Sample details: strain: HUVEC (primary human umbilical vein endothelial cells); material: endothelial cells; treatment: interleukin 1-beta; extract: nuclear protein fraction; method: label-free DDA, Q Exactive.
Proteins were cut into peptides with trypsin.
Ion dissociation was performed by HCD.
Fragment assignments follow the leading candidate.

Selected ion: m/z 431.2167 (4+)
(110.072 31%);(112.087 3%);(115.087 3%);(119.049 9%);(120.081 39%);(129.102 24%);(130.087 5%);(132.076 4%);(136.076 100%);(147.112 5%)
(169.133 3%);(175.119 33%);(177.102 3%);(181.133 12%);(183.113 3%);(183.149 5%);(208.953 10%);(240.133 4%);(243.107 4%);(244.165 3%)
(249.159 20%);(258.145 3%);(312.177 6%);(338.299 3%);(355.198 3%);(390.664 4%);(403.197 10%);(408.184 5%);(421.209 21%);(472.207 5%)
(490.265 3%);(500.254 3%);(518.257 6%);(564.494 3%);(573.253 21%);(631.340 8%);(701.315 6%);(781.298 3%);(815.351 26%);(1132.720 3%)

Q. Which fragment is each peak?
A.
| m/z | ion |
|---|---|
| 110.072 | H immonium |
| 112.087 | R-17 immonium |
| 136.076 | Y immonium |
| 175.119 | y1 |
| 240.133 | b2-18 |
| 243.107 | int(NQ) |
| 258.145 | b2 |
| 312.177 | y2 |
| 403.197 | b3-18 |
| 408.184 | y6^2 |
| 421.209 | b3 |
| 472.207 | y3 |
| 490.265 | a4 |
| 500.254 | b4-18 |
| 518.257 | b4 |
| 573.253 | y4 |
| 631.340 | b5 |
| 701.315 | y5 |
| 815.351 | y6 |

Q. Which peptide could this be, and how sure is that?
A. KEYPLYINQTC(cam)HR (confidence 0.99)

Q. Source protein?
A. N-myc-interactor (NMI, Q13287), residues 220 to 232.

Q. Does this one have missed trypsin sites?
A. 1 missed: after K1.

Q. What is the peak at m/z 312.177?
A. At m/z 312.177 the ion is y2, which denotes the last 2 residues (HR), charge 1+.

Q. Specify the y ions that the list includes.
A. y1, y2, y3, y4, y5 and y6.